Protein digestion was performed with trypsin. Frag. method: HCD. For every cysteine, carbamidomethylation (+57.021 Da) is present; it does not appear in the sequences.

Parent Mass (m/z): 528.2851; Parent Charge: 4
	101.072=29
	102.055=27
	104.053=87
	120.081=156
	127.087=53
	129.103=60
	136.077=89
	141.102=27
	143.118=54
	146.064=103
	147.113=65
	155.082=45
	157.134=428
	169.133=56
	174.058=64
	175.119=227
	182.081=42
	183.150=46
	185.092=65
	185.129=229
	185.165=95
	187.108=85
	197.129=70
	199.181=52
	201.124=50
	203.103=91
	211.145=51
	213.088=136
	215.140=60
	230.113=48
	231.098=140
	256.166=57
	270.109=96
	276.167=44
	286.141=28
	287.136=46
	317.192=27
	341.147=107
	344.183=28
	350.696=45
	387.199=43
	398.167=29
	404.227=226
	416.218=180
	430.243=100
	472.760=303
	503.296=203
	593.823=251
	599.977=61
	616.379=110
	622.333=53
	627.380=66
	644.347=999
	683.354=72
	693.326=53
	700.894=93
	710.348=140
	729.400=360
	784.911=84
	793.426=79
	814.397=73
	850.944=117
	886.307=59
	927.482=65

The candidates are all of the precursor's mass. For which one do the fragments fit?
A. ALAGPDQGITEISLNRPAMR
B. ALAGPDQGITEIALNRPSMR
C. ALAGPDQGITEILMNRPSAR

C
b and y ions matched to peaks: 12 for A, 12 for B and 15 for C.

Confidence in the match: 0.99
Explained peaks:
| m/z | ion |
|---|---|
| 175.119 | y_1 |
| 430.243 | y_4 |
| 350.696 | y_6^2+ |
| 416.218 | y_7^2+ |
| 472.760 | y_8^2+ |
| 593.823 | y_10^2+ |
| 644.347 | y_11^2+ |
| 700.894 | y_12^2+ |
| 729.400 | y_13^2+ |
| 793.426 | y_14^2+ |
| 850.944 | y_15^2+ |
| 599.977 | y_16^3+ |
| 185.129 | b_2 |
| 256.166 | b_3 |
| 710.348 | b_8 |
| 683.354 | y_6-17 |
| 814.397 | y_7-17 |
| 927.482 | y_8-17 |
| 784.911 | y_14-17^2+ |
| 693.326 | b_8-17 |
| 157.134 | a_2 |
| 127.087 | int(GP-28) |
| 155.082 | int(GP) |
| 185.092 | int(PS) |
| 197.129 | int(IT-18) |
| 203.103 | int(TE-28) |
| 213.088 | int(PD) |
| 215.140 | int(IT) |
| 231.098 | int(TE) |
| 270.109 | int(GPD) |
| 341.147 | int(PDQ) |
| 344.183 | int(ITE) |
| 398.167 | int(GPDQ) |
| 101.072 | Q immonium |
| 102.055 | E immonium |
| 104.053 | M immonium |